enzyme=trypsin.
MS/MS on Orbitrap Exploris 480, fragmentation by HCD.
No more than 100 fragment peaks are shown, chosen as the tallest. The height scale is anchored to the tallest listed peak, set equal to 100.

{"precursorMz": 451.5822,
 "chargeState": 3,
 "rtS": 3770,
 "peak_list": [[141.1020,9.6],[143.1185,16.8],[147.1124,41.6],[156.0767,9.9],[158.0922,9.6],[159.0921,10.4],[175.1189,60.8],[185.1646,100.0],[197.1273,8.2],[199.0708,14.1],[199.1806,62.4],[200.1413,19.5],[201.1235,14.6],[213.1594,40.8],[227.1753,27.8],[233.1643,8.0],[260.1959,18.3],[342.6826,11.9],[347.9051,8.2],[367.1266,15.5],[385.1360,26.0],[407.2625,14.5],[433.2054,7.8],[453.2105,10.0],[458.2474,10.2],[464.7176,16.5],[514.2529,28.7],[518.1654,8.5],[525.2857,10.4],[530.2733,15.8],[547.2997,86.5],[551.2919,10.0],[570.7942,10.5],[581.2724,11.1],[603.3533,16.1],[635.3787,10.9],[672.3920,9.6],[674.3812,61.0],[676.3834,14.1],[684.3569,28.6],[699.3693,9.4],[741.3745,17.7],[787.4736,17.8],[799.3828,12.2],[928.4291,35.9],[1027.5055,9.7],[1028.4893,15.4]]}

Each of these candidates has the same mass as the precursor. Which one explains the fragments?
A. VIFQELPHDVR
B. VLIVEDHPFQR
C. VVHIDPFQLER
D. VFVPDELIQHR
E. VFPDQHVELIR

Candidate B.

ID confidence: very strong
Peaks accounted for:
| m/z | ion |
|---|---|
| 185.1646 | a2 |
| 547.2997 | y4 |
| 199.1806 | internal-LI-CO |
| 175.1189 | y1 |
| 213.1594 | b2 |
| 928.4291 | y7 |
| 514.2529 | y8++ |
| 684.3569 | y5 |
| 227.1753 | internal-LI |
| 464.7176 | y7++ |
| 530.2733 | y4-NH3 |
| 799.3828 | y6 |
| 342.6826 | y5++ |
| 570.7942 | y9++ |
| 1027.5055 | y8 |
| 158.0922 | y1-NH3 |